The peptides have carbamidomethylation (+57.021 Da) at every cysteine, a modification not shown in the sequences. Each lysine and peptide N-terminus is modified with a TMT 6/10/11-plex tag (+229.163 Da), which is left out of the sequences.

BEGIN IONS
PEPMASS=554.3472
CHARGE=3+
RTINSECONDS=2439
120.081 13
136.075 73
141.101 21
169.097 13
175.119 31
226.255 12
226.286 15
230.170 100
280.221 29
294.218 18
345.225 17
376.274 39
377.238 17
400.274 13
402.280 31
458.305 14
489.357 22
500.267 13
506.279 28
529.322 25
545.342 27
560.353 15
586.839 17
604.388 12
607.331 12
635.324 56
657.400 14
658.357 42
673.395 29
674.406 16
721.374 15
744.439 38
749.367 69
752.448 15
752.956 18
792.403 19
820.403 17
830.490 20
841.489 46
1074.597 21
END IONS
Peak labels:
- 376.27: y1
- 489.36: y2
- 604.39: y3
- 830.49: y5
- 1074.60: y7
- 294.22: b1(2+)
- 529.32: b5(2+)
- 586.84: b6(2+)
- 120.08: Imm-F
- 230.17: whole tag
Matches:
* KPFPEDLK 98%
Intensity explained: 27%; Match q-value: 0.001; Organism: Homo sapiens

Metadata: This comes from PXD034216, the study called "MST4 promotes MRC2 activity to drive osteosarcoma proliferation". The sample was sourced from Homo sapiens. Recorded for this sample: strain: SaOS-2; material: osteosarcoma cells; tmt mix: MST4 overexpression and empty vector control, three replicates each. The enzyme used for digestion was trypsin. The instrument in this experiment was Orbitrap Fusion; ions were fragmented by HCD.